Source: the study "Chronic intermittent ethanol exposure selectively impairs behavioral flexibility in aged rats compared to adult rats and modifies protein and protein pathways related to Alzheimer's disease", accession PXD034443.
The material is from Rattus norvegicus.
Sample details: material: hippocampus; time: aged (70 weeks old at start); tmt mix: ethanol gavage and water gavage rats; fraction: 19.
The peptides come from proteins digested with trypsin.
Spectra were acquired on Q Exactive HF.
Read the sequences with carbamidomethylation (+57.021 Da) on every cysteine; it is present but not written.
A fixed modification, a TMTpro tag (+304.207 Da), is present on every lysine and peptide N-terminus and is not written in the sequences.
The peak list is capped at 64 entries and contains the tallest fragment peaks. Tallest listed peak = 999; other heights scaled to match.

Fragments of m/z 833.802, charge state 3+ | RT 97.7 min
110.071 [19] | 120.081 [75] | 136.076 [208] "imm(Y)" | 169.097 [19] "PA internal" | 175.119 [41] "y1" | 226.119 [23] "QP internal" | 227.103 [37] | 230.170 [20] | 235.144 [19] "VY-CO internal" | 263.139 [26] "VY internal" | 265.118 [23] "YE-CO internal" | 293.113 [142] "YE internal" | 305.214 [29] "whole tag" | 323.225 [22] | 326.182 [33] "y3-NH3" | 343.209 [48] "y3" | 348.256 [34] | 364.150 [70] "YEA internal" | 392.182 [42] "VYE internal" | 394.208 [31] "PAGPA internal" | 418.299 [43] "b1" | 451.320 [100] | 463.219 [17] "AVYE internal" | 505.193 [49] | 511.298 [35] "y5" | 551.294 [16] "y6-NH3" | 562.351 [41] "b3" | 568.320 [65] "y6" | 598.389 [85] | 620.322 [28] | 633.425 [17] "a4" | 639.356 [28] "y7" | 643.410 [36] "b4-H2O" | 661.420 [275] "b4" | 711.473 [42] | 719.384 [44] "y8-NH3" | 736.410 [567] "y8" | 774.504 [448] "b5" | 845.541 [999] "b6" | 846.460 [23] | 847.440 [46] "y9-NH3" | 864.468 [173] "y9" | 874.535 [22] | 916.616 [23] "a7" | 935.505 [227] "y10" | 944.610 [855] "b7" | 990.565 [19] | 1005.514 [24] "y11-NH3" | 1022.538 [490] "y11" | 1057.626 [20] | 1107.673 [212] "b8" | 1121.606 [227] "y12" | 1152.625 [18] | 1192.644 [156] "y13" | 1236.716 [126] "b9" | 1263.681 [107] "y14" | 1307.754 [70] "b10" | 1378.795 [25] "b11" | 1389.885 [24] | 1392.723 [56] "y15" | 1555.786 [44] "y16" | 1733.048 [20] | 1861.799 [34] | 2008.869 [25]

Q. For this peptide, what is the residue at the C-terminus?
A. It is arginine (R).

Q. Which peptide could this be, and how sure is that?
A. IGSVLAVYEAAVSAQPAGPAPAR (firm, 99%)

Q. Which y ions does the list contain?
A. y1, y3, y5, y6, y7, y8, y9, y10, y11, y12, y13, y14, y15 and y16.